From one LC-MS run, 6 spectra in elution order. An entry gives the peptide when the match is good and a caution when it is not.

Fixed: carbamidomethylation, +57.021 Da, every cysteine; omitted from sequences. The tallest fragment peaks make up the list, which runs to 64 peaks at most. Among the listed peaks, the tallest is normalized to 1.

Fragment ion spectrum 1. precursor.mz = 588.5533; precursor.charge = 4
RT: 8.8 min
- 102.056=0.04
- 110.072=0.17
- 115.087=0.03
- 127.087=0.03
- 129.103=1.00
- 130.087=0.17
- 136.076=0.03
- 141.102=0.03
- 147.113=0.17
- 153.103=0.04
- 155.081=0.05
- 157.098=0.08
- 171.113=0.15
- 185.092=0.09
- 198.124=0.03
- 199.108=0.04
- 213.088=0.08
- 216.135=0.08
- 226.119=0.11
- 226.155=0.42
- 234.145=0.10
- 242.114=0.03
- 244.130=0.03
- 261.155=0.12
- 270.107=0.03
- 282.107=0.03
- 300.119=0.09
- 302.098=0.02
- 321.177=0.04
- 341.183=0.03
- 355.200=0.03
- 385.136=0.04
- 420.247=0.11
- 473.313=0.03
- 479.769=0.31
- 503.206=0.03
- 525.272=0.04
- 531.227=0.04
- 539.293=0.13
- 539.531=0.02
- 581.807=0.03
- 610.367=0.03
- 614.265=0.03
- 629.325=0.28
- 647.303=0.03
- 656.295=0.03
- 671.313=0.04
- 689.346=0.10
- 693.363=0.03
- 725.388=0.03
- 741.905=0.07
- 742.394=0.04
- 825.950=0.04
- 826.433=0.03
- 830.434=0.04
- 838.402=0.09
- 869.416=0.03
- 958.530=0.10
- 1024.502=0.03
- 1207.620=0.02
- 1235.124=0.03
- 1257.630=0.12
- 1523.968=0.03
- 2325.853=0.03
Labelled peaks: 129.103 = y(1)-H2O, 130.087 = y(1)-NH3, 147.113 = y(1), 171.113 = a(2), 199.108 = b(2), 216.135 = y(2)-H2O, 234.145 = y(2), 270.107 = int. PDG, 282.107 = int. PSD-H2O, 300.119 = int. PSD, 321.177 = y(3), 385.136 = int. PDGN[+0.9840], 420.247 = y(4), 479.769 = y(9)++, 629.325 = y(12)++, 689.346 = y(7), 741.905 = y(14)++, 825.950 = y(16)++, 958.530 = y(9), 1257.630 = y(12)
Candidate: TPDGN[+0.9840]KSPAPKPSDLRPGDVSSK
Reliability: favoured
Close rivals: TPDGNKSPAPKPSDLRPGDVSSK picked at isotope +1, outside chance
A deamidated peptide is hard to tell from a heavier isotope of the unmodified one.
Neutral mass: 2350.184 Da

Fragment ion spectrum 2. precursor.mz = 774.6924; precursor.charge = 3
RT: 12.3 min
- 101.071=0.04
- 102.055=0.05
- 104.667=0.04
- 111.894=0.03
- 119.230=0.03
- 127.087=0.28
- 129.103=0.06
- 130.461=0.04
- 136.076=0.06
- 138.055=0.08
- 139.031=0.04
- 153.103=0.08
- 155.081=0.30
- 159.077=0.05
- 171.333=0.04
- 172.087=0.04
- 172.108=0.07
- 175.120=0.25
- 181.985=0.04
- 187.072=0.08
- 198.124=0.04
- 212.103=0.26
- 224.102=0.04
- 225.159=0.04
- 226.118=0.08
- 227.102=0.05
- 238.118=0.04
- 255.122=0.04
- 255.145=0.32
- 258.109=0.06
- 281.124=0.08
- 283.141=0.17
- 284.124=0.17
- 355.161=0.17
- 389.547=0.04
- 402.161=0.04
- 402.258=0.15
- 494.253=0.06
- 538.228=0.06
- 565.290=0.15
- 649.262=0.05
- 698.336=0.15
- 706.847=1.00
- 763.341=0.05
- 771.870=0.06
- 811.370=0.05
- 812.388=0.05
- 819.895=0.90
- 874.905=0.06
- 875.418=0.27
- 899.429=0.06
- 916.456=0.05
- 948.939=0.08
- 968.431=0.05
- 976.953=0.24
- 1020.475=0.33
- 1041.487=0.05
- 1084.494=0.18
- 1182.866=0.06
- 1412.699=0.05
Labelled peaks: 101.071 = immonium Q, 102.055 = immonium E, 127.087 = a(2), 155.081 = b(2), 159.077 = int. AS, 175.120 = y(1), 187.072 = int. GE, 198.124 = int. QP-CO, 212.103 = b(3), 226.118 = int. QP, 227.102 = int. PE, 255.145 = a(4), 258.109 = int. EQ, 283.141 = b(4), 284.124 = int. EPG, 355.161 = int. EQP, 402.161 = int. SGEQ, 402.258 = y(3), 494.253 = y(10)++, 538.228 = b(7)-H2O, 565.290 = y(12)++, 698.336 = y(15)-NH3++, 706.847 = y(15)++, 763.341 = b(9)-H2O, 819.895 = y(17)++, 875.418 = y(18)-NH3++, 899.429 = y(9)-NH3, 916.456 = y(9), 976.953 = y(20)++, 1020.475 = y(21)++, 1084.494 = y(23)++, 1412.699 = y(15)
Candidate: GPGASGEQPEPGEAAAGGAAEEARR
Reliability: probable
Close rivals: none
Mods: none
Molecular formula: C93H148N32O38
Neutral mass: 2321.055 Da

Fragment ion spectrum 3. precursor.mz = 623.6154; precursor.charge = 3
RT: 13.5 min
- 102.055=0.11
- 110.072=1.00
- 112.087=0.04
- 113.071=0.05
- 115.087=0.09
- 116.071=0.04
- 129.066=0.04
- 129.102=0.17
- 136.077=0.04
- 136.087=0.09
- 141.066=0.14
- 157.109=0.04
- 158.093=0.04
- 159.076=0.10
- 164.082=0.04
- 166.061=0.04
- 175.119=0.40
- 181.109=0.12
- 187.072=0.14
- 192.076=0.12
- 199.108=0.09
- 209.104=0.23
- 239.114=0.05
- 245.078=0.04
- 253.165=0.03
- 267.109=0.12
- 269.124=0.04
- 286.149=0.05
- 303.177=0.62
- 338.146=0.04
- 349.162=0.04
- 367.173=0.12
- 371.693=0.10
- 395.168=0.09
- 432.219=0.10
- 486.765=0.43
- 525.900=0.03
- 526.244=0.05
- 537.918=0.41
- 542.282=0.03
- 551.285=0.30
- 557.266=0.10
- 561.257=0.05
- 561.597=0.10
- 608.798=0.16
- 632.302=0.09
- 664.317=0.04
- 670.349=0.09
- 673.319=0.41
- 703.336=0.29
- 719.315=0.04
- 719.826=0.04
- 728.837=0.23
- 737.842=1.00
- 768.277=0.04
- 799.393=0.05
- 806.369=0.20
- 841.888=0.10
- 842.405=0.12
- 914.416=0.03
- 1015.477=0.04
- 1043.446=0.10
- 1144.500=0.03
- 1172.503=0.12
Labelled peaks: 102.055 = immonium E, 110.072 = immonium H, 112.087 = immonium R-NH3, 157.109 = y(1)-H2O, 158.093 = y(1)-NH3, 159.076 = a(2), 175.119 = y(1), 181.109 = int. AH-CO, 187.072 = b(2), 209.104 = int. AH, 239.114 = int. HE-CO, 245.078 = int. ED, 267.109 = int. HE, 286.149 = y(2)-NH3, 303.177 = y(2), 338.146 = int. AHE, 367.173 = a(4), 395.168 = b(4), 432.219 = y(3), 486.765 = y(8)++, 537.918 = y(13)+++, 542.282 = y(9)-H2O++, 551.285 = y(9)++, 561.257 = y(4), 561.597 = y(14)+++, 608.798 = y(10)++, 632.302 = y(5), 664.317 = y(11)-H2O++, 673.319 = y(11)++, 703.336 = y(6), 719.315 = b(13)++, 728.837 = y(12)-H2O++, 737.842 = y(12)++, 768.277 = b(7), 806.369 = y(13)++, 841.888 = y(14)++, 842.405 = y(7)-NH3
Candidate: ADAHEEDELRAAEEQR
Reliability: secure
Close rivals: none
Mods: none
Molecular formula: C74H117N25O32
Neutral mass: 1867.824 Da

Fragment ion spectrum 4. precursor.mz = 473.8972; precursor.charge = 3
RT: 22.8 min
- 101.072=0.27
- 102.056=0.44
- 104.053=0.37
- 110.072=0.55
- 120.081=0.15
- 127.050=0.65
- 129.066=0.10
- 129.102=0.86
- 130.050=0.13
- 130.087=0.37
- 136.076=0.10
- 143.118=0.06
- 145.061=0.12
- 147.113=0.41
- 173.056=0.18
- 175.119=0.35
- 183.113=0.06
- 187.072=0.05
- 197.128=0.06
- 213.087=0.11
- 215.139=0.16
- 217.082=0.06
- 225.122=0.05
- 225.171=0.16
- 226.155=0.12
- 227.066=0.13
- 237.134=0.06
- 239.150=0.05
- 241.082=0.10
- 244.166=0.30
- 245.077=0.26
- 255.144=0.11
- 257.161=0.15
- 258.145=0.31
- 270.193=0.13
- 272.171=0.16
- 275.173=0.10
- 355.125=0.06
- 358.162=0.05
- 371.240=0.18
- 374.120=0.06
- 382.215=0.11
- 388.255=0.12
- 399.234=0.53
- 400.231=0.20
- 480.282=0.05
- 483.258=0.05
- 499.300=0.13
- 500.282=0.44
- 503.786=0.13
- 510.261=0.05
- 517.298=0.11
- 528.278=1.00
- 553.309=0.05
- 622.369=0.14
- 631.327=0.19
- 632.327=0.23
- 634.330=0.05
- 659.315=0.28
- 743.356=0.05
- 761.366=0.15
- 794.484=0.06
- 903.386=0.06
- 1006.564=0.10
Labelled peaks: 101.072 = immonium Q, 102.056 = immonium E, 104.053 = immonium M, 129.102 = y(1)-H2O, 130.087 = y(1)-NH3, 147.113 = y(1), 257.161 = y(2)-H2O, 258.145 = y(2)-NH3, 270.193 = b(2), 275.173 = y(2), 358.162 = int. DEL, 371.240 = a(3), 374.120 = int. EDE, 382.215 = b(3)-NH3, 388.255 = y(3), 399.234 = b(3), 500.282 = a(4), 510.261 = b(4)-H2O, 517.298 = y(4), 528.278 = b(4), 631.327 = a(5), 632.327 = y(5), 659.315 = b(5), 743.356 = y(6)-H2O, 761.366 = y(6), 903.386 = b(7)
Candidate: RIEEMEDELQK
Reliability: secure
Close rivals: none
Mods: none
Molecular formula: C58H98N16O23S
Neutral mass: 1418.670 Da

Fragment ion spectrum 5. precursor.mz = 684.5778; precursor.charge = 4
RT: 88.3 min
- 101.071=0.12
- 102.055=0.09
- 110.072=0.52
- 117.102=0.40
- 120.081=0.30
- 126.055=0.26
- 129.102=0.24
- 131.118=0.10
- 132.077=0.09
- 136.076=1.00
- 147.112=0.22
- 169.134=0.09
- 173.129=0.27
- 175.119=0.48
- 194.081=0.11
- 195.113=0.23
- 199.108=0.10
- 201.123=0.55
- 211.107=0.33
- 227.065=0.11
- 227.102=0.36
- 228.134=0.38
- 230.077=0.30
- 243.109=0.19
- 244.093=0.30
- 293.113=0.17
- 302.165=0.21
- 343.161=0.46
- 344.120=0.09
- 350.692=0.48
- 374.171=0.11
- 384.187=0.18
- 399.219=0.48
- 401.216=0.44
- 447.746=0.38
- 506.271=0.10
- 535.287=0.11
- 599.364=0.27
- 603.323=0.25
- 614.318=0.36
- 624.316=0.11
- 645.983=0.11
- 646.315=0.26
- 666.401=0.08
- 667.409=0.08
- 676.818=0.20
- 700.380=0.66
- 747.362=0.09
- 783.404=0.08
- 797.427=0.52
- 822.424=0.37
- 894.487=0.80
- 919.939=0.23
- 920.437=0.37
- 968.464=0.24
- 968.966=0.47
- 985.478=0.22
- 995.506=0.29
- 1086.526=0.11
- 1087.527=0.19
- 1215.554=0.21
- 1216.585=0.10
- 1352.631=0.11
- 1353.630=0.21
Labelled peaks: 101.071 = immonium Q, 102.055 = immonium E, 110.072 = immonium H, 120.081 = immonium F, 136.076 = immonium Y, 175.119 = y(1), 211.107 = b(2)-NH3, 228.134 = b(2), 343.161 = b(3), 344.120 = int. NDN, 374.171 = int. PEF, 384.187 = y(3)-NH3, 401.216 = y(3), 614.318 = y(5), 624.316 = int. PEFLH, 645.983 = y(16)+++, 646.315 = y(16)+++ isotope, 676.818 = y(11)++, 822.424 = y(7), 919.939 = y(15)++, 920.437 = y(15)++ isotope, 968.464 = y(16)++, 968.966 = y(16)++ isotope, 985.478 = y(8), 1086.526 = y(9), 1087.527 = y(9) isotope, 1215.554 = y(10), 1352.631 = y(11), 1353.630 = y(11) isotope
Candidate: VQDINDNPPEFLHETYHANVPER picked at isotope +1
Reliability: probable
Close rivals: none
Mods: none
Molecular formula: C120H176N34O40
Neutral mass: 2734.282 Da (M+1 peak)

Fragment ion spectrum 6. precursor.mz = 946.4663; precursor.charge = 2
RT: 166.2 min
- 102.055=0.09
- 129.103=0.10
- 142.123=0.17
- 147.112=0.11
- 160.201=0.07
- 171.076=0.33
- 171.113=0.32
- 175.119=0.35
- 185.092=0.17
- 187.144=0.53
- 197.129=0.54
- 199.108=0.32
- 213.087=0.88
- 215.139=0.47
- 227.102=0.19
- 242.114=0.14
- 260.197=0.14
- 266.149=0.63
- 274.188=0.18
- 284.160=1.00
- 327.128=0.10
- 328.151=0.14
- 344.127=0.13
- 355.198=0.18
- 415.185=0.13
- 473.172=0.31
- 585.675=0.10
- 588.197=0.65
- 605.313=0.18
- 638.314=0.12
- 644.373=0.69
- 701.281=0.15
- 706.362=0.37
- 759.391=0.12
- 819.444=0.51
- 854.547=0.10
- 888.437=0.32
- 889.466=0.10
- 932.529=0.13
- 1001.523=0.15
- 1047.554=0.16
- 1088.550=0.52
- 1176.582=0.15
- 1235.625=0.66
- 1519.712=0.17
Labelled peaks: 102.055 = immonium E, 171.113 = a(2), 175.119 = y(1), 199.108 = b(2), 274.188 = y(2), 328.151 = b(3), 415.185 = b(4), 644.373 = y(5), 759.391 = y(6), 888.437 = y(7), 1001.523 = y(8), 1088.550 = y(9), 1235.625 = y(10)
Candidate: TPESQ[+0.9840]LFSIEDIQEVR
Reliability: favoured
Close rivals: TPESQLFSIEDIQEVR picked at isotope +1, outside chance
A deamidated peptide is hard to tell from a heavier isotope of the unmodified one.
Neutral mass: 1890.918 Da
Probably mixed in: ITSAPDMEDILTESEIK (2+), giving 147.112 = y(1), 215.139 = b(2), 260.197 = y(2), 605.313 = y(5), 706.362 = y(6), 819.444 = y(7), 932.529 = y(8), 1047.554 = y(9), 1519.712 = y(13)

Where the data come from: Origin (species): Homo sapiens. Conditions of this sample: material: primary fibroblasts; treatment: untreated control; extract: cytoplasmic fraction; method: LC-MS/MS data-dependent, Q Exactive, label-free. Digestion enzyme: trypsin. Fragmentation type: HCD.